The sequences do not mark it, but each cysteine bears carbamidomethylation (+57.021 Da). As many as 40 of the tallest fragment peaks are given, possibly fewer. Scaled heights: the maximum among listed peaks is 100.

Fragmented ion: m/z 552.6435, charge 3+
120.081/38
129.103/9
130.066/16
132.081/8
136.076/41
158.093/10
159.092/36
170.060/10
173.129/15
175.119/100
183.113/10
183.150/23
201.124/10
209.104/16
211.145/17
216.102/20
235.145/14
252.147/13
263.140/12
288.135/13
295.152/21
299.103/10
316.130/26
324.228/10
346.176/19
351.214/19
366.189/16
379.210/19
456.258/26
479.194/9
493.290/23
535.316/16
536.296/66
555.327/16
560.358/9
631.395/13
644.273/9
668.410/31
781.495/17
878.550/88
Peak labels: 456.258 is y4 | 555.327 is y5 | 668.410 is y6 | 781.495 is y7 | 878.550 is y8 | 316.130 is b2 | 479.194 is b3 | 129.103 is y1-H2O | 288.135 is a2 | 324.228 is int(PLL) | 560.358 is int(PLLVH) | 631.395 is int(PLLVHA) | 136.076 is Y immonium | 159.092 is W immonium
Assignment: WEYVTVPLLVHATK - 0.99
Modified residues: none
Formula: C80H122N18O20
Monoisotopic mass: 1654.9083 Da
Precursor mass error: +0.2 ppm
Intensity explained: 39%
Bond coverage: 7 of 13
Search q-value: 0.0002
From protein: DUF4177 domain-containing protein (SRIMR7_17830, A0ABY3Z1M3)
Order not fixed by the main ion series: W1-E2, V4-V6, H11-K14

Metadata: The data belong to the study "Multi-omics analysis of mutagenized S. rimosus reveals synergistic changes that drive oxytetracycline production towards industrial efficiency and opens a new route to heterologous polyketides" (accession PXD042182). Sample: Streptomyces rimosus subsp. rimosus. Glass-bead lysis in ammonium bicarbonate, trifluoroethanol, DTT/iodoacetamide, trypsin digestion, SepPak cleanup; nanoLC C18 67 min gradient on Q Exactive Plus, data-dependent top 10 HCD; MaxQuant label-free quantification. Digest: trypsin. Fragment peaks have been charge-reduced to 1+ wherever their charge could be determined.